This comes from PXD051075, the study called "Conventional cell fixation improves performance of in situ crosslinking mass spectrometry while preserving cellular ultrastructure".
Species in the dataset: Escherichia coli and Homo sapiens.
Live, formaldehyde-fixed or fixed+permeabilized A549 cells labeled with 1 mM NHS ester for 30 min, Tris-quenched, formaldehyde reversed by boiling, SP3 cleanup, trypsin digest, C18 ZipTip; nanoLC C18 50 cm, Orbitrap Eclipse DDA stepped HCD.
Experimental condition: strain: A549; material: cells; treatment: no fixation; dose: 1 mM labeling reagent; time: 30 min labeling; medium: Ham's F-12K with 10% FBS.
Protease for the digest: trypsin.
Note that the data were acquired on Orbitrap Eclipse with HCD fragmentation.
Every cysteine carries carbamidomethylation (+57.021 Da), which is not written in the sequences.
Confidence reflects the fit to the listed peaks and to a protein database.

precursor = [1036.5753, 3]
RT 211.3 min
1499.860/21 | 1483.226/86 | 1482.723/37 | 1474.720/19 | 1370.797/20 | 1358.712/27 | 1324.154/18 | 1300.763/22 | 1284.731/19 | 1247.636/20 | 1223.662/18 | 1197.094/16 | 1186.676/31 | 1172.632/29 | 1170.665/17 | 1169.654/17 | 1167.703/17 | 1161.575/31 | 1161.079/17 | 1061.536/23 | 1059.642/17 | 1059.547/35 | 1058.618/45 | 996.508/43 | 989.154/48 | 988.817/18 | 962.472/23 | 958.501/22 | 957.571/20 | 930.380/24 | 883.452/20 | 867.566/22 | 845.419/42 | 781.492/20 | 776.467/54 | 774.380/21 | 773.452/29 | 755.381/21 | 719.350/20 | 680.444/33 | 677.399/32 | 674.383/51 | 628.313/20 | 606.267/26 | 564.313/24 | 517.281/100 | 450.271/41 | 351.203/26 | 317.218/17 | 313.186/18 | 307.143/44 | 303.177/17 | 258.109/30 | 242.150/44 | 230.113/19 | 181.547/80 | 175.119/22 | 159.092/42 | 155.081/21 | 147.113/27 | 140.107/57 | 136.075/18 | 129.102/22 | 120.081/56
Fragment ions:
m/z 147.113: y1 +K
m/z 317.218: y3 +GL
m/z 674.383: y6 +TQQ
m/z 773.452: y7 +V
m/z 957.571: y8 +K[+56.0262]
m/z 1058.618: y9 +T
m/z 1186.676: y10 +Q
m/z 1370.797: y12 +AL
m/z 883.452: b8
m/z 129.102: y1-H2O
m/z 1169.654: y10-NH3
m/z 1170.665: y10-NH3 iso1
Matches:
* AALQEELQLCK[+56.0262]GLVQALQTK[+56.0262]VTQQGLK (very low)
Measured neutral mass: 3106.704 Da